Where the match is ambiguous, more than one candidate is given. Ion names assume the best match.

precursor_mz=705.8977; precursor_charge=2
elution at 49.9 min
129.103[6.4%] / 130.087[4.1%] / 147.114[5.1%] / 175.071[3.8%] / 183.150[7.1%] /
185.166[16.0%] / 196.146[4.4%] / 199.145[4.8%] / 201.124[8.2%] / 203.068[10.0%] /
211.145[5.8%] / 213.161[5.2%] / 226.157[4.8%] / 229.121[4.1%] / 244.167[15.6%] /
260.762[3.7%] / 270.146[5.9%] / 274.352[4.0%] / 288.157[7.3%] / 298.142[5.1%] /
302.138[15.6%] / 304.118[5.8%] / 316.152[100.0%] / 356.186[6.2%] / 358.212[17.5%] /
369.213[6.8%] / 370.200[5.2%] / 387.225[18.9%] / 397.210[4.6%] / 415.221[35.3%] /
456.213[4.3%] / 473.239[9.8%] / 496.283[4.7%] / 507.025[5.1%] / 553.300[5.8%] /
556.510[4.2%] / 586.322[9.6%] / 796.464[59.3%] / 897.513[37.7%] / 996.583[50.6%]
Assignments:
y1	147.114
y2	244.167
y3	358.212
y4	473.239
y5	586.322
y7	796.464
y8	897.513
y9	996.583
b2	203.068
b3	316.152
b4	415.221
y1-H2O	129.103
y1-NH3	130.087
y2-H2O	226.157
y4-NH3	456.213
b3-H2O	298.142
b4-H2O	397.210
b5-H2O	496.283
a2	175.071
a3	288.157
a4	387.225
int PI-CO	183.150
int LV-CO	185.166
int VV	199.145
int VT	201.124
int PI	211.145
int LV	213.161
int DL	229.121
int PIIDN	553.300
Shortlist:
1. SDLVVTPIIDNPK: secure
PTMs: none
Share of listed intensity explained: 88%
Protein: Serine/threonine-protein kinase ULK4 (ULK4, Q96C45)
Protein's organism: Homo sapiens
Stretches of unproven order: S1-D2, P7-I8

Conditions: Sampled organism(s): Homo sapiens. Method used for fragmentation: HCD.